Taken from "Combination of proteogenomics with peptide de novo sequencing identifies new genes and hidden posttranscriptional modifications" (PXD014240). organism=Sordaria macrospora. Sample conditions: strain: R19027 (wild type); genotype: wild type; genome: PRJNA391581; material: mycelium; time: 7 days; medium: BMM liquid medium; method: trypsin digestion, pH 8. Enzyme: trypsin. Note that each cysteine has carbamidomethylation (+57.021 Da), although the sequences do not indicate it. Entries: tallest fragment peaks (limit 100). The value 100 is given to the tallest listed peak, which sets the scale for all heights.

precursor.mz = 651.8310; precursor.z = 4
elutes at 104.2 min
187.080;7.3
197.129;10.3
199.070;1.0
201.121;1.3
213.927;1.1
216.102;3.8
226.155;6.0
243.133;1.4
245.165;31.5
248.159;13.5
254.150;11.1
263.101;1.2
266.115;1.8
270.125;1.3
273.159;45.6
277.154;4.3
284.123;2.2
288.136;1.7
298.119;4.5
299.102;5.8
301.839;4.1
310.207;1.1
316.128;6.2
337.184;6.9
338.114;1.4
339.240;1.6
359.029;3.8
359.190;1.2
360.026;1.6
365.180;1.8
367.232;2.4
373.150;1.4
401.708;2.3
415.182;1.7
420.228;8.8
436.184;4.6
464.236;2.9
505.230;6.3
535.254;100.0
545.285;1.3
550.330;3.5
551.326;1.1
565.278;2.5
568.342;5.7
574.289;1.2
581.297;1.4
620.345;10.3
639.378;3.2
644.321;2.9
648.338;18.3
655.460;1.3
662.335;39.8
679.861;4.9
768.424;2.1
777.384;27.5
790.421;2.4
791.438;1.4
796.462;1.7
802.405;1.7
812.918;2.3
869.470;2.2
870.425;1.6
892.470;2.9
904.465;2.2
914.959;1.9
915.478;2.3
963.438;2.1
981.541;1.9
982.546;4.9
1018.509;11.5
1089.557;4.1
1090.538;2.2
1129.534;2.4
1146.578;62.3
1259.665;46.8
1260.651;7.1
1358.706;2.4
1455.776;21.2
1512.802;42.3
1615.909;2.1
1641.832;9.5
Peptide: (+26)-VFFDIEWEGPVLGANNKPTSETK, 90%
Precursor mass error: +1.6 ppm
Peaks accounted for:
* 197.129 = internal-PV
* 226.155 = internal-KP
* 243.133 = internal-IE
* 245.165 = a2
* 248.159 = y2
* 254.150 = internal-GPV
* 263.101 = internal-FD
* 266.115 = internal-EGP-H2O
* 273.159 = b2
* 284.123 = internal-EGP
* 288.136 = internal-EW-CO
* 298.119 = internal-EW-H2O
* 316.128 = internal-EW
* 359.190 = y3-H2O
* 367.232 = internal-GPVL
* 373.150 = internal-WEG
* 415.182 = internal-PTSE
* 420.228 = b3
* 464.236 = y4
* 505.230 = internal-FDIE
* 535.254 = b4
* 545.285 = y10^2
* 565.278 = y5
* 620.345 = a5
* 644.321 = y6-H2O
* 648.338 = b5
* 662.335 = y6
* 679.861 = y13^2
* 777.384 = b6
* 790.421 = y7
* 812.918 = y16-NH3^2
* 904.465 = y8
* 1018.509 = y9
* 1089.557 = y10
* 1129.534 = y11-NH3
* 1146.578 = y11
* 1259.665 = y12
* 1358.706 = y13
* 1455.776 = y14
* 1512.802 = y15
* 1641.832 = y16